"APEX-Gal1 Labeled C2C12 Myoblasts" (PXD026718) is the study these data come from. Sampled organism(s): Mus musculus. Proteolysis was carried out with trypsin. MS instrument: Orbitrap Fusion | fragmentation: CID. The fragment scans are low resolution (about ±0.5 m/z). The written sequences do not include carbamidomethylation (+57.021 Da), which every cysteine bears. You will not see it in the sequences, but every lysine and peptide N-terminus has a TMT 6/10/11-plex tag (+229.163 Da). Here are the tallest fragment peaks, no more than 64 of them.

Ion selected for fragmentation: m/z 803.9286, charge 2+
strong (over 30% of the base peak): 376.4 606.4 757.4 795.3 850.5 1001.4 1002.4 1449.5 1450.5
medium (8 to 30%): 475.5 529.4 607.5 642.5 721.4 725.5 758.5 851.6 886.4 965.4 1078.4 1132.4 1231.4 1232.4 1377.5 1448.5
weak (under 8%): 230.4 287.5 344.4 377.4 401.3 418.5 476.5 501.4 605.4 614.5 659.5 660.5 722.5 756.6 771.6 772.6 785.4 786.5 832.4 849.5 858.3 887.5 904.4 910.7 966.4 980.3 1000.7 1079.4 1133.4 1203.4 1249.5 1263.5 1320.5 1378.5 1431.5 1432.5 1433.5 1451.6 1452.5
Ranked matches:
- GGGQLDEDMVK | very strong
Elemental formula: C62[13C]8H117N15[15N]2O23S
Precursor error: -0.7 ppm
Cleavages seen: 9 of 10
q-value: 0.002
Protein match: Mesothelin (Msln, Q61468)
Residues: 423-433
Taxon: Mus musculus
Precursor neutral mass: 1605.843 Da
Peak identities: 606.4 = y3+, 1001.4 = b8+, 757.4 = b6+, 850.5 = y5+, 795.3 = p-H2O++, 376.4 = y1+, 1002.4 = b8+ iso1, 1231.4 = b10+, 607.5 = y3+ iso1, 758.5 = b6+ iso1, 529.4 = b4+, 1132.4 = b9+, 1232.4 = b10+ iso1, 851.6 = y5+ iso1, 965.4 = y6+, 721.4 = y4+, 642.5 = b5+, 886.4 = b7+, 1078.4 = y7+, 475.5 = y2+, 1133.4 = b9+ iso1, 832.4 = y5-H2O+, 377.4 = y1+ iso1, 966.4 = y6+ iso1, 722.5 = y4+ iso1, 501.4 = a4+, 614.5 = a5+, 401.3 = b3+, 1079.4 = y7+ iso1, 887.5 = b7+ iso1, 344.4 = b2+, 476.5 = y2+ iso1